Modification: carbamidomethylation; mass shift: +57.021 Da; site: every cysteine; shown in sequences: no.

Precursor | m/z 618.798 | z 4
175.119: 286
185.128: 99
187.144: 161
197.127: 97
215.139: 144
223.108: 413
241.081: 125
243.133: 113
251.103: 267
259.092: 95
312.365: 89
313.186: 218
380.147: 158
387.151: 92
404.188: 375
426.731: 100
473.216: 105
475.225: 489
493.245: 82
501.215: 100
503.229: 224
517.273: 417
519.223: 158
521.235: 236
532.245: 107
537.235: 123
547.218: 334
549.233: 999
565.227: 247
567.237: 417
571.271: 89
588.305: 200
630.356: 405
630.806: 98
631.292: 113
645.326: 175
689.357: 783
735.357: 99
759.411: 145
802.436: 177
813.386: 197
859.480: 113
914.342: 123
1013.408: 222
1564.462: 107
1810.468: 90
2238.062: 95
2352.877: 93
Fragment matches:
  175.119 y1
  404.188 y3
  517.273 y4
  630.356 y5
  185.128 b2
  313.186 b3
  387.151 int EEQ
  501.215 int LEEE
What it could be:
  IAQLEEELEEEQGNTELINDR | fairly confident, 90%
Calculated monoisotopic mass: 2471.1664 Da | Bond coverage: 6 of 20 | Precursor neutral mass: 2471.163 Da | Order not fixed by the main ion series: I1-A2, L4-E16, N19-D20

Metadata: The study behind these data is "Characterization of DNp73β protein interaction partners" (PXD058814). Source organism: Homo sapiens. Sample details: strain: Saos-2; material: cells; extract: co-immunoprecipitate. The proteins had been digested by trypsin. MS2 spectra: HCD, acquired on Q Exactive HF.